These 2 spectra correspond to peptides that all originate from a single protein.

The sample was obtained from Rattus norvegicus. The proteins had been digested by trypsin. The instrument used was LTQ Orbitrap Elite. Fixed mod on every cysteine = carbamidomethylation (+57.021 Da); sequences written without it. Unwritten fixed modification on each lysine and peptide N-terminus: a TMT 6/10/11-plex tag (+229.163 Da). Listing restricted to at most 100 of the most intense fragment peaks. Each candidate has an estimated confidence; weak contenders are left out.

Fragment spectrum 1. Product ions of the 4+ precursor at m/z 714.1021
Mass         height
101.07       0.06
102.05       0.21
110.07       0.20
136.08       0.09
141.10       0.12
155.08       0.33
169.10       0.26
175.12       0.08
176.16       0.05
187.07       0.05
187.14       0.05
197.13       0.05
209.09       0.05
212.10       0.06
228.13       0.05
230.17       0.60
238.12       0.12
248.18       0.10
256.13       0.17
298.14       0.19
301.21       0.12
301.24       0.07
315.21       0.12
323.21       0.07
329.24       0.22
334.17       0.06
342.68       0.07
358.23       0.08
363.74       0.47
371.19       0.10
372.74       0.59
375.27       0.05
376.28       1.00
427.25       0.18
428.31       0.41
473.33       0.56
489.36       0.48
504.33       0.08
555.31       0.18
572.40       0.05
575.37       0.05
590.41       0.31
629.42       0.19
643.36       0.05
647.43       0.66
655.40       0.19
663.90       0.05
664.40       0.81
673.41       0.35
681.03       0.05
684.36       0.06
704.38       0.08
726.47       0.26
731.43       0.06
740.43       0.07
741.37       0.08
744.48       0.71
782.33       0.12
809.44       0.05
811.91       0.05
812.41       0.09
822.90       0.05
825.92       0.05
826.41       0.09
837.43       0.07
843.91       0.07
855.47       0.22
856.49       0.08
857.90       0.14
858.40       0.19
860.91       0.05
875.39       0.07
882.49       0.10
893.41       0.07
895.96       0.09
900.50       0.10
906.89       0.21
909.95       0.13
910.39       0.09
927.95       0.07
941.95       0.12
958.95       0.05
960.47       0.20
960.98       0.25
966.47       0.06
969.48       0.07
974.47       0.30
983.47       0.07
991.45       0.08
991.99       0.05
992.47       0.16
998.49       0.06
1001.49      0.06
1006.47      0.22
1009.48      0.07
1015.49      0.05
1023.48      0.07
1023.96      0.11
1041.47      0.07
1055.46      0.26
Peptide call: AGS(ph)QEGASM(ox)EGSRPAAPAEPGTLK (0.99)
Annotated peaks: y1 376.28 | y2 489.36 | y3 590.41 | y4 647.43 | y5 744.48 | y5++ 372.74 | y15++ 855.47 | b1 301.21 | b2 358.23 | b5 782.33 | b7 910.39 | b16++ 906.89 | b19++ 1055.46 | y3-H2O 572.40 | y4-H2O 629.42 | y4-H2O++ 315.21 | y5-H2O 726.47 | y5-H2O++ 363.74 | y6-NH3 856.49 | b3-H3PO4 427.25 | b4-H3PO4 555.31 | b5-H3PO4 684.36 | b6-H3PO4 741.37 | b7-H3PO4 812.41 | b16-H3PO4++ 857.90 | b18-H3PO4++ 941.95 | b19-H3PO4++ 1006.47 | internal PA-CO 141.10 | internal PG 155.08 | internal PA 169.10 | internal EG 187.07 | internal PGT-H2O 238.12 | internal PGT 256.13 | internal PAE 298.14 | immonium Q 101.07 | immonium E 102.05 | whole tag 230.17 | b16-H3PO4++ M+1 858.40

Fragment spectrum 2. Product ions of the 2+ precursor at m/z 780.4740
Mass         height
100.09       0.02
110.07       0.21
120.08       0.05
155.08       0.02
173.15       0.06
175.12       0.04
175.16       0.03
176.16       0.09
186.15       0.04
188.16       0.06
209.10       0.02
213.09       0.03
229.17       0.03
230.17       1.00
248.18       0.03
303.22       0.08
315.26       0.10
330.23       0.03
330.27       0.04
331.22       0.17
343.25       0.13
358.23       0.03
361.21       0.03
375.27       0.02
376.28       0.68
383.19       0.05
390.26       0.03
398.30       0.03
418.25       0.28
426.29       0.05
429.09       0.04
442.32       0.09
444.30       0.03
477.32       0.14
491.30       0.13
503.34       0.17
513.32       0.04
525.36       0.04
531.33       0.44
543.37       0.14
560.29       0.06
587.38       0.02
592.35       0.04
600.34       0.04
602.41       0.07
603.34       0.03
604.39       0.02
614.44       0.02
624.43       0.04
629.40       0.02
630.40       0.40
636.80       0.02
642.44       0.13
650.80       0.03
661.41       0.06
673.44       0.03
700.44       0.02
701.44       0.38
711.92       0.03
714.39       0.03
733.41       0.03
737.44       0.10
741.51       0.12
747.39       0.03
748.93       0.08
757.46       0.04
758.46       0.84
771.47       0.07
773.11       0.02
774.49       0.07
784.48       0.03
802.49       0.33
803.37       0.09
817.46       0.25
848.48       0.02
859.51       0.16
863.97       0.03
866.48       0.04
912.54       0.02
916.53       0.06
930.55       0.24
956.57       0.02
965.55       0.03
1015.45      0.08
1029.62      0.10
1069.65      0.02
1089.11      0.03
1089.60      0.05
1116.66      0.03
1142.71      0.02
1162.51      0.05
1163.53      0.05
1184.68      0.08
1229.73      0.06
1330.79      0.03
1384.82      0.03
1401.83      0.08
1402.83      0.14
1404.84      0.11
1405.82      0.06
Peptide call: TSLVATPGIDK (0.99)
Annotated peaks: y1 376.28 | y2 491.30 | y3 604.39 | y4 661.41 | y5 758.46 | y6 859.51 | y7 930.55 | y8 1029.62 | y10 1229.73 | b1 331.22 | b2 418.25 | b3 531.33 | b4 630.40 | b5 701.44 | b6 802.49 | b8 956.57 | b9 1069.65 | b10 1184.68 | y7-H2O 912.54 | b3-H2O 513.32 | b6-H2O 784.48 | a1 303.22 | a2 390.26 | a3 503.34 | a4 602.41 | a5 673.44 | a6 774.49 | precursor-H2O++ 771.47 | internal PG 155.08 | internal PGID 383.19 | whole tag 230.17

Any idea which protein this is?
HID1 domain containing (Hid1, D4A0C3).

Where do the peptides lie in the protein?
AGSQEGASMEGSRPAAPAEPGTLK (591-614), TSLVATPGIDK (615-625).

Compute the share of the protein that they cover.
4% of the sequence (35 out of 788 residues).